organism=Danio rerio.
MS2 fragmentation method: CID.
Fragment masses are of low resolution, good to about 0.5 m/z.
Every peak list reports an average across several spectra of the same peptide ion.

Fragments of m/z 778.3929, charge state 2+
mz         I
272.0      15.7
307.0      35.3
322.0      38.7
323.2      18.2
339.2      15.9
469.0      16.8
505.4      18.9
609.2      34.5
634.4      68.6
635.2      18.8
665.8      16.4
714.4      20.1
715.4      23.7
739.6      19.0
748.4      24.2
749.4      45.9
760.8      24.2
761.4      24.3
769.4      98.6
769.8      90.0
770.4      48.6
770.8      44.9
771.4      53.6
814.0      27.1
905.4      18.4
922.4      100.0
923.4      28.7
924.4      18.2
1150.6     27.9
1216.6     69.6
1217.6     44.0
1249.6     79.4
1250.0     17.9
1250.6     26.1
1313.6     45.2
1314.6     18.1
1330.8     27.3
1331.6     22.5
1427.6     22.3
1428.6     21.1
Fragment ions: 307.0 y2 | 505.4 y4 | 634.4 y5 | 749.4 y6 | 1216.6 y10 | 609.2 y10²⁺ | 1330.8 y11 | 665.8 y11²⁺ | 1427.6 y12 | 714.4 y12²⁺ | 922.4 b8 | 1150.6 b10 | 1249.6 b11 | 905.4 b8-NH3 | 769.4 prec-H2O²⁺ | 923.4 b8 13C | 1217.6 y10 13C | 1428.6 y12 13C
Plausible peptides:
1. KPNPEQLDEVVC[+57.0215]K, almost certain, 99%
Modifications: carbamidomethylation on C12; Theoretical neutral mass: 1554.7712 Da; Share of listed intensity explained: 54%; Bonds covered: 8 of 12; Order not fixed by the main ion series: P4-L7, C12-K13